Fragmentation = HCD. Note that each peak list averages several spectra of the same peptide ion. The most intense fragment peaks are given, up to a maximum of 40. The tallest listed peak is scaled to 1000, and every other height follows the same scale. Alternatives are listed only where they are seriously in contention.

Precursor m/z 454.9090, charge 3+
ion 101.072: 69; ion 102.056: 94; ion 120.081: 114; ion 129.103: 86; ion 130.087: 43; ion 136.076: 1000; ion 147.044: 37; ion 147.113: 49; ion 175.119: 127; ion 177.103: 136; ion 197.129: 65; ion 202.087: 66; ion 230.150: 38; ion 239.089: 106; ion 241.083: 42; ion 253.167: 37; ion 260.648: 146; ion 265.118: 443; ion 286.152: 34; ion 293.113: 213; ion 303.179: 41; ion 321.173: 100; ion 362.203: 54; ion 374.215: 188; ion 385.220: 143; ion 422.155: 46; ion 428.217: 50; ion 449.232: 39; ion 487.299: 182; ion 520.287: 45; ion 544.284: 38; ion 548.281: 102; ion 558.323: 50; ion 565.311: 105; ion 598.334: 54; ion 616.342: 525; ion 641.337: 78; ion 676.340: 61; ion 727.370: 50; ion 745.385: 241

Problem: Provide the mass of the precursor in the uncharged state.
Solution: 1361.705 Da, i.e. (m/z − 1.00728) × 3.

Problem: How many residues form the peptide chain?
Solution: It has 11 residues.

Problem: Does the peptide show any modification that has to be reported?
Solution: None.

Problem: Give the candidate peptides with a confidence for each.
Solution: VRAQYEEIAQR
Conf.: 0.99
Alternatives: -

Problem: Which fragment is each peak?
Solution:
136.076,immonium Y
616.342,y5
265.118,int(YE-CO)
745.385,y6
293.113,int(YE)
374.215,y3
487.299,y4
175.119,y1
120.081,b2-NH3++
102.056,immonium E
101.072,immonium Q
598.334,y5-H2O
727.370,y6-H2O
422.155,int(YEE)
303.179,y2
449.232,p-NH3+++
286.152,y2-NH3

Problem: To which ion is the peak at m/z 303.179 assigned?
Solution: That's y2 at m/z 303.179, in other words the last 2 residues (QR), charge 1+.